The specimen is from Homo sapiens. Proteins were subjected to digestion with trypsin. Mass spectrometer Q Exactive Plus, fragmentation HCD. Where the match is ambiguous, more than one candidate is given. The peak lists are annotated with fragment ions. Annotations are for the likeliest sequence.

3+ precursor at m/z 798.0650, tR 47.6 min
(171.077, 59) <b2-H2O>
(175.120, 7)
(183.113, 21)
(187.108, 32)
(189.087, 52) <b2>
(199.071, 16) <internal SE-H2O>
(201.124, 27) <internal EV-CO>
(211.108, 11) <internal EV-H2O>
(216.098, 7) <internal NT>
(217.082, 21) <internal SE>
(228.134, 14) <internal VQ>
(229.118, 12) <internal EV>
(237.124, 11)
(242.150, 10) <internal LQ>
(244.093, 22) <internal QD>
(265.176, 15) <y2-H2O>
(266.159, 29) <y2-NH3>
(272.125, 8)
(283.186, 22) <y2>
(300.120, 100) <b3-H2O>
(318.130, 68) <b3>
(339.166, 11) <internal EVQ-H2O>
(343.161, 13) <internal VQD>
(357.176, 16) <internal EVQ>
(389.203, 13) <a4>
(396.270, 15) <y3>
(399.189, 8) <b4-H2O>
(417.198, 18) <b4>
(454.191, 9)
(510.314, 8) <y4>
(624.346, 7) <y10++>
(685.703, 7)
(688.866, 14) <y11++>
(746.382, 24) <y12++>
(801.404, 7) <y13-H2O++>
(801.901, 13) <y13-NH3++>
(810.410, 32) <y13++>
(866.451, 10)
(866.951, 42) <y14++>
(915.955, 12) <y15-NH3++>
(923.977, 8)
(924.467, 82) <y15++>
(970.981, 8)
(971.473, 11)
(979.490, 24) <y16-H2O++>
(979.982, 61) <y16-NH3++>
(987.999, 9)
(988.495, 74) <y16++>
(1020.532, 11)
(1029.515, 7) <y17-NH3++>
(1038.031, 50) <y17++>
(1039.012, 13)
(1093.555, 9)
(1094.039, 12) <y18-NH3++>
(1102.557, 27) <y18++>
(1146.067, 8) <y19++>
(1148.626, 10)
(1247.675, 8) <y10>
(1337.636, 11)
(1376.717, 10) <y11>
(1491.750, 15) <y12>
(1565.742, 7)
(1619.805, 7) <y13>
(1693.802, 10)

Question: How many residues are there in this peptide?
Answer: Peptide length = 20 residues.

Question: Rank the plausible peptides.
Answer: TSEVQDLQDEVQR(+10.01)ENTNLQK(+8.01)
Est. probability: 99%

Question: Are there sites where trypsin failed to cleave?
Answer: There are none.